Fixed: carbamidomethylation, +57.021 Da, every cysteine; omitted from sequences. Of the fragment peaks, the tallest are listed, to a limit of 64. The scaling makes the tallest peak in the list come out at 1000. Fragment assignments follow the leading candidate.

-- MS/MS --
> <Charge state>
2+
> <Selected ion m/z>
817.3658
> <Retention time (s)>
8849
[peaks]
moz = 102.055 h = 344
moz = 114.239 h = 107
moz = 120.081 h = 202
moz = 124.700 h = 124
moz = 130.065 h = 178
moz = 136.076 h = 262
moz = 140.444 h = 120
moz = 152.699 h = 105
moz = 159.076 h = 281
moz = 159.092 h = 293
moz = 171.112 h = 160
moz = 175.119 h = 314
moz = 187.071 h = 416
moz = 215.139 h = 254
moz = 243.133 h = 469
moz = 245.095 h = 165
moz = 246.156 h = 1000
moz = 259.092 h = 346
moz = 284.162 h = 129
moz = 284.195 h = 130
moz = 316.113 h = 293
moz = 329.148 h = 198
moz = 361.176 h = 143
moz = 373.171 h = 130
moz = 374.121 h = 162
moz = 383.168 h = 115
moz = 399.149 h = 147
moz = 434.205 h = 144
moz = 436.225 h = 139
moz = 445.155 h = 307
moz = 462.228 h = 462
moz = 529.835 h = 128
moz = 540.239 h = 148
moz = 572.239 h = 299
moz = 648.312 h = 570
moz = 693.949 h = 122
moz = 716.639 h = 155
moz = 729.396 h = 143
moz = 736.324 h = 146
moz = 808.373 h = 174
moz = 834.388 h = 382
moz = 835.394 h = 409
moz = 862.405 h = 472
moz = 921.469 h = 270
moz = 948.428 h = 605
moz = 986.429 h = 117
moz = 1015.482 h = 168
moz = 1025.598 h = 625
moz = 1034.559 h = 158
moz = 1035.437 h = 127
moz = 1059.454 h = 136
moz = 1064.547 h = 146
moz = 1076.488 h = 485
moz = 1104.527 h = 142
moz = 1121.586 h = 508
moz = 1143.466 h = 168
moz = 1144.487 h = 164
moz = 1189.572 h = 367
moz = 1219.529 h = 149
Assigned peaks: y1 +R at 175.12, y2 +A at 246.16, y4 +TD at 462.23, y5 +W at 648.31, y6 +W at 834.39, y7 +N at 948.43, y8 +Q at 1076.49, y9 +L at 1189.57, b2 +AD at 187.07, b3 +E at 316.11, b4 +E at 445.16, b8 at 986.43, y8-NH3 at 1059.45, a2 at 159.08, EL-CO internal at 215.14, EL internal at 243.13, EE internal at 259.09, DEE internal at 374.12, E immonium at 102.06, W immonium at 159.09, y6 isotope at 835.39
Putative peptide: ADEELQNWWTDAR 99%
Monoisotopic mass: 1632.7168 Da
Precursor error: +0.1 ppm
Share of listed intensity explained: 53%
Cleavages seen: 10 of 12
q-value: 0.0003
Order not shown by the fragments: A1-D2, T10-D11

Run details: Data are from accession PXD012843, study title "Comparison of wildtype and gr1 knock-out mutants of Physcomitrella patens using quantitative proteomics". The origin of the sample is Physcomitrium patens. Digestion protease: trypsin. Note that the data were acquired on Q Exactive with HCD fragmentation.